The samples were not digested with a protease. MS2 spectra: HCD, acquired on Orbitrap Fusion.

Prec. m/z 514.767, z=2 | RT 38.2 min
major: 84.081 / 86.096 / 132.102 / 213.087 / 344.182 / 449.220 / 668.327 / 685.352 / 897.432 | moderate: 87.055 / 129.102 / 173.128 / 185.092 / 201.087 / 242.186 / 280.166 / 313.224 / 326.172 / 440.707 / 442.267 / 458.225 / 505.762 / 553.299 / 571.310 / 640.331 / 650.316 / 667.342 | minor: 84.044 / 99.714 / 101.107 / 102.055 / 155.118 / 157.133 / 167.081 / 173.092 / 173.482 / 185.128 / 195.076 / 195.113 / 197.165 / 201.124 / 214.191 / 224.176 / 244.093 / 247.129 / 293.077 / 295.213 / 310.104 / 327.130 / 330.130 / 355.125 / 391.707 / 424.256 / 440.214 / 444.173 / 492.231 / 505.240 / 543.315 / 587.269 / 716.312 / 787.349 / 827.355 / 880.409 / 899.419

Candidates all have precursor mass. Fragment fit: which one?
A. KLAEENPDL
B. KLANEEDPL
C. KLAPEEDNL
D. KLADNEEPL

A
Matched b and y ions: 15 for A, 9 for B, 7 for C and 7 for D.

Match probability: 99%
Explained peaks:
84.044 imm E-H2O
84.081 imm K-NH3
86.096 imm L/I
87.055 imm N
101.107 a1
102.055 imm E
132.102 y1
157.133 LA-CO internal
173.092 AE-CO internal
185.092 PD-CO internal
185.128 LA internal
201.087 AE internal
213.087 PD internal
214.191 a2
224.176 b2-H2O
242.186 b2
244.093 EN internal
247.129 y2
295.213 b3-H2O
313.224 b3
326.172 y3-H2O
327.130 NPD internal
330.130 AEE internal
344.182 y3
391.707 b7++
424.256 b4-H2O
440.214 y4-H2O
440.707 b8-NH3++
442.267 b4
444.173 AEEN internal
449.220 b8++
458.225 y4
505.762 prec-H2O++
543.315 a5
553.299 b5-H2O
571.310 b5
587.269 y5
667.342 b6-H2O
668.327 b6-NH3
685.352 b6
716.312 y6
787.349 y7
880.409 b8-NH3
897.432 b8